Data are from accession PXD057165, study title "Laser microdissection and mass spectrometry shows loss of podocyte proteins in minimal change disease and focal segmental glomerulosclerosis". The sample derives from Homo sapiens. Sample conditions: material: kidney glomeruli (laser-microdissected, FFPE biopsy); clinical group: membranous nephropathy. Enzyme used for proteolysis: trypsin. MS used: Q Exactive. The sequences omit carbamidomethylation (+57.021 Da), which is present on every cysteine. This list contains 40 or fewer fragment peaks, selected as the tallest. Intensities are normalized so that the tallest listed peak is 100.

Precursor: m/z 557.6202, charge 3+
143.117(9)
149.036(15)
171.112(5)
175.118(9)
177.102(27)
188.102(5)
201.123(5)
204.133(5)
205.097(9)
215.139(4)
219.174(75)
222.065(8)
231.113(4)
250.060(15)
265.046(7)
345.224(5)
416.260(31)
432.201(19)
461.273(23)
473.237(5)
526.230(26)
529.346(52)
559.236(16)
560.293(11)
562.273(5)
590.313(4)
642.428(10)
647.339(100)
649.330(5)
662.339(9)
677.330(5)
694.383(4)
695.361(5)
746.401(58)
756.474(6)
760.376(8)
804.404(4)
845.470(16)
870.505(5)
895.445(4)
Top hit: GFEFTLMVVGESGLGK
Conf.: probable, 90%
Could also be: none
Modified residues: none
Theoretical neutral mass: 1669.8385 Da
Mass error: +0.1 ppm
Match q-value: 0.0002
Neutral mass: 1669.839 Da
Ions assigned:
y2: 204.133
y5: 461.273
y6: 590.313
y7: 647.339
y8: 746.401
y9: 845.470
b2: 205.097
b6-H2O: 677.330
a2: 177.102